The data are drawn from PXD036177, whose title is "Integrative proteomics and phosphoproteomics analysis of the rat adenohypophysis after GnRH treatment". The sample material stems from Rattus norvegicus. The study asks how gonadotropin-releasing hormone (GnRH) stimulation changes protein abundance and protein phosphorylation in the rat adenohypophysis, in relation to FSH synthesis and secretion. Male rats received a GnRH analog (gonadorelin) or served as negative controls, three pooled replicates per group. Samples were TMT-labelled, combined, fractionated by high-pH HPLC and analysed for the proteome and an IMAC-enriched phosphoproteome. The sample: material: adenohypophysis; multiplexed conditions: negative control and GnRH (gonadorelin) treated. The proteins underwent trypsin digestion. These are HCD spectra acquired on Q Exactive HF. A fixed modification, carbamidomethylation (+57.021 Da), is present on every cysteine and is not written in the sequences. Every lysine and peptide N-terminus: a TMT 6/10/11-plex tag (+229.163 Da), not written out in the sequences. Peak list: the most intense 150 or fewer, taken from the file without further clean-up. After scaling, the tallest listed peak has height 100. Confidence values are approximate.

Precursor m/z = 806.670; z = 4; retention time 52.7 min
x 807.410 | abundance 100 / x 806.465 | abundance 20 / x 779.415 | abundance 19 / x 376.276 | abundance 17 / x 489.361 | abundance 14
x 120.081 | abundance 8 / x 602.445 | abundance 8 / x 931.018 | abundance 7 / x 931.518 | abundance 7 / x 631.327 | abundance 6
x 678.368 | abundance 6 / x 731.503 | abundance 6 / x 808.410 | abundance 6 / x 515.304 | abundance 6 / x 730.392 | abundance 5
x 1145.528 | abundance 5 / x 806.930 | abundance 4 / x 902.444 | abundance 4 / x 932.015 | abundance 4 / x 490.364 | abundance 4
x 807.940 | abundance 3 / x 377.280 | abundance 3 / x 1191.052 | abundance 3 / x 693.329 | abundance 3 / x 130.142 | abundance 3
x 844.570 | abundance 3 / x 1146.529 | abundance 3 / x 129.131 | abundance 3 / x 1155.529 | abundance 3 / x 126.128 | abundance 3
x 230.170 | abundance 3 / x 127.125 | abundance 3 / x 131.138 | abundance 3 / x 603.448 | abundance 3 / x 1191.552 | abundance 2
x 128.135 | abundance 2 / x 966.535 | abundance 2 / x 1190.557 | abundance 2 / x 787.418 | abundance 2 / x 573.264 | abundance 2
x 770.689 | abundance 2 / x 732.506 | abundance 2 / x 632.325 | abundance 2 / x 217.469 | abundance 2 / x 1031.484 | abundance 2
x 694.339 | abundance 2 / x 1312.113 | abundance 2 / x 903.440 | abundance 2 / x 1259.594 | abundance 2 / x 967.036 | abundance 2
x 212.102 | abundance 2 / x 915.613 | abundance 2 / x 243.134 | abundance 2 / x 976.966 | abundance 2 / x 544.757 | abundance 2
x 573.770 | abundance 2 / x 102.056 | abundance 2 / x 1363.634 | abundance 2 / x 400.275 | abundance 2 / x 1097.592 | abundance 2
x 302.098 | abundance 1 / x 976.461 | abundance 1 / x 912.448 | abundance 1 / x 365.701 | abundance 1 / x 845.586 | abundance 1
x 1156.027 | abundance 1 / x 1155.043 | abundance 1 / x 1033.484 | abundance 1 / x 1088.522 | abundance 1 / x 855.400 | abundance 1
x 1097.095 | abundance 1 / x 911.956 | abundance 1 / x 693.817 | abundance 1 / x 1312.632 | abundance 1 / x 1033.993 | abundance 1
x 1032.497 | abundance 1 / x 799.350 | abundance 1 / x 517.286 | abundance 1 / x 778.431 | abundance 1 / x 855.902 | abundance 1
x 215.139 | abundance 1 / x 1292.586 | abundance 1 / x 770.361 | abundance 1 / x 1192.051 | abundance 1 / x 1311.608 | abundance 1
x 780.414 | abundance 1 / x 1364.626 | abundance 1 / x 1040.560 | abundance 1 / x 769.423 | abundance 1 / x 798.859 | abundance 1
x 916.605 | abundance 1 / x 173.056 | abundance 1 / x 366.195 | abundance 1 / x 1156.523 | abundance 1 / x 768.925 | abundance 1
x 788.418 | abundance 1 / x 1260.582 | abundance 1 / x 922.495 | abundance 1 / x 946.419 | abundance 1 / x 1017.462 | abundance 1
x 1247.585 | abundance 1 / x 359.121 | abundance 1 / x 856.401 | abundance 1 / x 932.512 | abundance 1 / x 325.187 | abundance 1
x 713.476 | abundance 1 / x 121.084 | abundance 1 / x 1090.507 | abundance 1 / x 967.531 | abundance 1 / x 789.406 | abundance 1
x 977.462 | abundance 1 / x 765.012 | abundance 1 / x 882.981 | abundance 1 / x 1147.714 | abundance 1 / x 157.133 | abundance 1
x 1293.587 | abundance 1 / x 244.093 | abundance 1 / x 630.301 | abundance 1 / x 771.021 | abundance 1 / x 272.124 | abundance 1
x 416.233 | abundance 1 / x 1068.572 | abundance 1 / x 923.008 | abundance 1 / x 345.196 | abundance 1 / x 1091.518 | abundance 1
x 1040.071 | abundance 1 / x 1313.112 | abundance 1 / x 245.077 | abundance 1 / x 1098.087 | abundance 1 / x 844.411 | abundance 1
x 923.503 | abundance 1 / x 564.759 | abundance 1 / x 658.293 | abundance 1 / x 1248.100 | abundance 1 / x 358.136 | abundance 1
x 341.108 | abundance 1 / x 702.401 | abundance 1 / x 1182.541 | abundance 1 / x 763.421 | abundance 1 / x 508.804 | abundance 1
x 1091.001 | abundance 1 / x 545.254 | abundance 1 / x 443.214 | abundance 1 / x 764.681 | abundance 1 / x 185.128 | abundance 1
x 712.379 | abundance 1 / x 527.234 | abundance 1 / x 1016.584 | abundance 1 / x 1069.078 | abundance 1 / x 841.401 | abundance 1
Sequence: DATNVGDEGGFAPNILENNEALELLK and a sodium ion in place of a proton (+21.982 Da), position not fixed by the fragments (prob. 90%)
Matched peaks:
mz,ion
376.276,y1
489.361,y2
602.445,y3
844.570,y5
915.613,y6
712.379,y10++
768.925,y11++
931.018,y14++
966.535,y15++
1040.071,y16++
1068.572,y17++
1097.095,y18++
345.196,b1
416.233,b2
517.286,b3
631.327,b4
730.392,b5
787.418,b6
902.444,b7
1031.484,b8
1145.528,b10
1292.586,b11
1363.634,b12
713.476,y4-H2O
922.495,y14-NH3++
702.401,a5
157.133,int AL-CO
173.056,int GD
185.128,int AL
212.102,int PN
215.139,int LE-CO
243.134,int LE
244.093,int NE
245.077,int DE
272.124,int VGD
302.098,int GDE
325.187,int PNI
358.136,int NNE
359.121,int GDEG
443.214,int EALE
102.056,E immonium
120.081,F immonium
230.170,intact tag
126.128,reporter
127.125,reporter
128.135,reporter
129.131,reporter
130.142,reporter
131.138,reporter
121.084,F immonium 13C
377.280,y1 13C
490.364,y2 13C
603.448,y3 13C
632.325,b4 13C
769.423,y11++ 13C
788.418,b6 13C
903.440,b7 13C
931.518,y14++ 13C
932.015,y14++ 13C2
932.512,y14++ 13C3
967.036,y15++ 13C
967.531,y15++ 13C2
1032.497,b8 13C
1069.078,y17++ 13C
1097.592,y18++ 13C
1098.087,y18++ 13C2
1146.529,b10 13C
1293.587,b11 13C
1364.626,b12 13C